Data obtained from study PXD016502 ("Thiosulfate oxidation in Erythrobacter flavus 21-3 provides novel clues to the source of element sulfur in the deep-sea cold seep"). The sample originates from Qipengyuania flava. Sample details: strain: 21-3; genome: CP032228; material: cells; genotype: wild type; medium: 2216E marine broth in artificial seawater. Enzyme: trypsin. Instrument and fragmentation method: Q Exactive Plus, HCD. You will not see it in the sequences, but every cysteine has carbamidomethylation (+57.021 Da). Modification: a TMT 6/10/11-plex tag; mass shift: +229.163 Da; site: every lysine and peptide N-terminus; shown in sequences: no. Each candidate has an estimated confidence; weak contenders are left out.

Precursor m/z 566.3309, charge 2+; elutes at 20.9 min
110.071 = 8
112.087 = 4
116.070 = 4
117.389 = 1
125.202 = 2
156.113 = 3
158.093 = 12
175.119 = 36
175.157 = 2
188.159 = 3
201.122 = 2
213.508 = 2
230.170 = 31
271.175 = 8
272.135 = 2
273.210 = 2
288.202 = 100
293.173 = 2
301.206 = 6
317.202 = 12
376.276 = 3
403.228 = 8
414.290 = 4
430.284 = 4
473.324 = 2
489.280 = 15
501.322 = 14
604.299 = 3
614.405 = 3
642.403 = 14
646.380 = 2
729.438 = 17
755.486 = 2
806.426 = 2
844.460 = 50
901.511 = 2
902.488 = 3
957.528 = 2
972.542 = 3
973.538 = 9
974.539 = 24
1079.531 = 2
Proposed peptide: SLALDDLR, probability 0.99
Modified residues: only the fixed ones
Calculated mass: 1130.6498 Da
Precursor error: -2.3 ppm
Explained intensity: 70%
Bonds covered: 7 of 7
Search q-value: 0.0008
Precursor neutral mass: 1130.647 Da
Labelled peaks: 175.119 [y1+ +R] | 288.202 [y2+ +L] | 403.228 [y3+ +D] | 317.202 [b1+ +S] | 430.284 [b2+ +L] | 501.322 [b3+ +A] | 614.405 [b4+ +L] | 729.438 [b5+ +D] | 844.460 [b6+ +D] | 158.093 [y1-NH3+] | 271.175 [y2-NH3+] | 473.324 [a3+] | 112.087 [imm R-NH3] | 230.170 [whole tag]